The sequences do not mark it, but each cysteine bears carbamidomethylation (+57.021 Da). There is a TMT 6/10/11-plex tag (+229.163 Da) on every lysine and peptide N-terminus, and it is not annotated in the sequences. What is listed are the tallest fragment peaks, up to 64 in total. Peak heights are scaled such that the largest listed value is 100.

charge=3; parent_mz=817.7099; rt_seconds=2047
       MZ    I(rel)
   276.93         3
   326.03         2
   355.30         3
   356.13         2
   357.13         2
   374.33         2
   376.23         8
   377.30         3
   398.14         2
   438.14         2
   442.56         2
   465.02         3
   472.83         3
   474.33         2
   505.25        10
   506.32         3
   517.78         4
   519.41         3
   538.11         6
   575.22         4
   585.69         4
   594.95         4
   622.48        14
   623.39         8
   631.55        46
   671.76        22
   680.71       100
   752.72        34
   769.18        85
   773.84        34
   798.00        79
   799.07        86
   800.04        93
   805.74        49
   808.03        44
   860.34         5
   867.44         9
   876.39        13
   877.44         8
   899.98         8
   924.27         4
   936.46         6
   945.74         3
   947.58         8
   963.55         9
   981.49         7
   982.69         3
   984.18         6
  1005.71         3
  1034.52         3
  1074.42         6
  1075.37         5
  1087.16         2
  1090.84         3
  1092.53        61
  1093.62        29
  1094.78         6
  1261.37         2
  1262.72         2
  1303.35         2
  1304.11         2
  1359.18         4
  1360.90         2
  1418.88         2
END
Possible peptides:
1) IAFDAESEPNNSSGS[Phospho]MEK [fairly high, 90%]
2) IAFDAESEPNNSS[Phospho]GSMEK [very low, 5%]
PTMs: phosphorylation on S15 | Molecular formula: C94[13C]8H162N23[15N]2O40PS | Calculated monoisotopic mass: 2450.1078 Da | Cleavages seen: 9 of 17 | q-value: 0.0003 | Taxon: Homo sapiens
Peak annotations, taking the likeliest candidate: 376.23 y1, 377.30 y1 iso1, 505.25 y2, 506.32 y2 iso1, 517.78 y7²⁺, 631.55 y9²⁺ or y10-H3PO4²⁺, 671.76 y10-NH3²⁺ or y10-H2O²⁺, 680.71 y10²⁺, 752.72 b12²⁺, 860.34 y5, 876.39 b6, 877.44 b6 iso1, 936.46 y7-H3PO4, 945.74 y15²⁺, 963.55 b7, 1034.52 y7, 1074.42 b8-H2O, 1075.37 b8-H2O iso1, 1092.53 b8, 1093.62 b8 iso1

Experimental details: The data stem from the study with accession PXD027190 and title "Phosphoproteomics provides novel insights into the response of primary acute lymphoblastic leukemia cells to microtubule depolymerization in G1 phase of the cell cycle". Species of origin: Homo sapiens. The study asks which protein expression and phosphorylation changes follow microtubule depolymerization by vincristine in G1-phase primary acute lymphoblastic leukemia cells. Elutriated G1 cells were treated with vehicle or vincristine for 12 h, with or without palbociclib pretreatment to block death induction, in biological triplicate and measured by TMT-multiplexed phosphoproteomics and total proteomics. Digestion enzyme: trypsin. Analysis was carried out on Orbitrap Fusion Lumos. Fragment masses are of low resolution, good to about 0.5 m/z.